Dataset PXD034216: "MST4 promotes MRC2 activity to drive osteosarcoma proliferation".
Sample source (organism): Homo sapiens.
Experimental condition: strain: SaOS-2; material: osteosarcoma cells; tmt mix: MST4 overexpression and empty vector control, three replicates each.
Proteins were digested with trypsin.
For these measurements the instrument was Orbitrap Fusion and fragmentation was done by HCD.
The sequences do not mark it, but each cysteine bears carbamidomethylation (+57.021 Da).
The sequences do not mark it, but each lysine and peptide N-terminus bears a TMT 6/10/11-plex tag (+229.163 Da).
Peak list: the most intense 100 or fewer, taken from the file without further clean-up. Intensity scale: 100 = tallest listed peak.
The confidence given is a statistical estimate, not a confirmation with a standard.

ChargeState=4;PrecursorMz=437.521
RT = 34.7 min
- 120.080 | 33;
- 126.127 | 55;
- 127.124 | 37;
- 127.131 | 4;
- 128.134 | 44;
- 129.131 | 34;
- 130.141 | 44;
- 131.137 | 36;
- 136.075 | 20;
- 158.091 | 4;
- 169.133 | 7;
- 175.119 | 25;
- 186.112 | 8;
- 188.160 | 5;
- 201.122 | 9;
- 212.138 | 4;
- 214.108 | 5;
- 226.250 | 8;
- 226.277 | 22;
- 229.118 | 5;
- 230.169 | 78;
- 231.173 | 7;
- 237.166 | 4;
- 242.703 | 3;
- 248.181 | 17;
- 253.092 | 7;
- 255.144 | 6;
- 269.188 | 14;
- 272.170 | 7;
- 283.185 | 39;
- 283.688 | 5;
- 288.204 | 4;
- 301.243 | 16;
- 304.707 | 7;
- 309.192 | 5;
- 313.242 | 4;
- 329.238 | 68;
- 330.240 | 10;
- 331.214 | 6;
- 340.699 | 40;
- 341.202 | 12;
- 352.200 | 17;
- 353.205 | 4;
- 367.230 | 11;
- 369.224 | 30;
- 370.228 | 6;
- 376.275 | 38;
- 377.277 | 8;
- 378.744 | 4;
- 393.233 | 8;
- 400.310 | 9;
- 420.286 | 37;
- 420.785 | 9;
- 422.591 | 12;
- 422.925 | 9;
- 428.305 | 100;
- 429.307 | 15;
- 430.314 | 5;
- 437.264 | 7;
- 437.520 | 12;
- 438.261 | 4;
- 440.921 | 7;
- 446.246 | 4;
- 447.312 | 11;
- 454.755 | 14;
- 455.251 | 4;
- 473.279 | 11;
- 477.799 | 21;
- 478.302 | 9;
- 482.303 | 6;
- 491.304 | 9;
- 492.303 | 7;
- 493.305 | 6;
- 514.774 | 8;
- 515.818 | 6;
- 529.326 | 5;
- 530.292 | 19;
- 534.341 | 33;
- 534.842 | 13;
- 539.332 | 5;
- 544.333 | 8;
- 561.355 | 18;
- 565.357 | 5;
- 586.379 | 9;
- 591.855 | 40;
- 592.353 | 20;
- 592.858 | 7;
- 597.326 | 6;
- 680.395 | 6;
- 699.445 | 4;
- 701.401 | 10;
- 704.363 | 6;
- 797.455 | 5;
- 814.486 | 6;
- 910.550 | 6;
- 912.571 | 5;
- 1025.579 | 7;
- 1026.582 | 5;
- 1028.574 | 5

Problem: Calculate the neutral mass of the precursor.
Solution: 1746.055 Da, where the mass equals 4 times (m/z − 1.00728).

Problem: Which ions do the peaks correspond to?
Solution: 175.119 y1 +R, 272.170 y2 +P, 369.224 y3 +P, 482.303 y4 +L, 420.286 y5++ +K, 477.799 y6++ +D, 534.341 y7++ +L, 591.855 y8++ +D, 329.238 b1 +V, 428.305 b2 +V, 283.185 b3++ +H, 680.395 b4 +D, 340.699 b4++, 454.755 b6++ +LD, 422.591 b7+++ +K, 158.091 y1-NH3, 255.144 y2-NH3, 352.200 y3-NH3, 701.401 y10-NH3++, 301.243 a1, 400.310 a2, 437.520 parent++++, 201.122 internal DL-CO, 229.118 internal DL, 253.092 internal HD, 230.169 whole tag, 126.127 reporter, 127.124 reporter, 127.131 reporter, 128.134 reporter, 129.131 reporter, 130.141 reporter, 131.137 reporter, 231.173 whole tag 13C, 283.688 b3++ 13C, 330.240 b1 13C, 341.202 b4++ 13C, 353.205 y3-NH3 13C, 370.228 y3 13C, 420.785 y5++ 13C, 422.925 b7+++ 13C, 429.307 b2 13C, 430.314 b2 13C2, 478.302 y6++ 13C, 534.842 y7++ 13C, 592.353 y8++ 13C, 592.858 y8++ 13C2

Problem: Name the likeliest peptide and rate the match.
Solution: VVHDLDKLPPR
Conf.: confident, 99%

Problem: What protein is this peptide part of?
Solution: Mitochondrial inner membrane protein OXA1L (OXA1L, Q15070), residues 348 to 358.

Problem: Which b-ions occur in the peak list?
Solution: b1, b2, b3, b4, b6 and b7.

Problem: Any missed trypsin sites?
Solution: 1, namely after K7.